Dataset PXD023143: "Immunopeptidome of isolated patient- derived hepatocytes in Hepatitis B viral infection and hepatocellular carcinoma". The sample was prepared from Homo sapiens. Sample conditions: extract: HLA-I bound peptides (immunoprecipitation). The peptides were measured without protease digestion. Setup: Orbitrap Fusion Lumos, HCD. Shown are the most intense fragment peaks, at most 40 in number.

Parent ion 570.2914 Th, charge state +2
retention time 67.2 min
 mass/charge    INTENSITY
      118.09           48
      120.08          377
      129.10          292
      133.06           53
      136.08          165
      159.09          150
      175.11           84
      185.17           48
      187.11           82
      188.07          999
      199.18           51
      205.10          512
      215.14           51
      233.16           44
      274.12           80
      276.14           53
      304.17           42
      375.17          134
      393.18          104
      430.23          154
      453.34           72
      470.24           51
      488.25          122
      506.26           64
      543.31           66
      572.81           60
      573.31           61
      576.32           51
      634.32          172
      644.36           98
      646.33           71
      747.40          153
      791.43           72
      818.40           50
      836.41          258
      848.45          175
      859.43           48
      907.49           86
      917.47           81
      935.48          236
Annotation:
mz,ion
205.10,y1 +W
304.17,y2 +V
634.32,y5 +KSD
747.40,y6 +I
848.45,y7 +T
393.18,b4
506.26,b5 +I
836.41,b8 +KSD
935.48,b9 +V
274.12,b3-H2O
375.17,b4-H2O
488.25,b5-H2O
818.40,b8-H2O
917.47,b9-H2O
907.49,a9
215.14,internal TI
430.23,internal KSDV
120.08,imm F
159.09,imm W
Candidate peptides: {"GSFTIKSDVW": "99%"}
PTMs: none
Molecular formula: C53H78N12O16
Calculated monoisotopic mass: 1138.5659 Da
Error: +2.1 ppm
Explained intensity: 54%
Bonds covered: 5 of 9
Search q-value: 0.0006
Species: Homo sapiens
Precursor neutral mass: 1138.568 Da
Order not fixed by the main ion series: G1-F3, K6-D8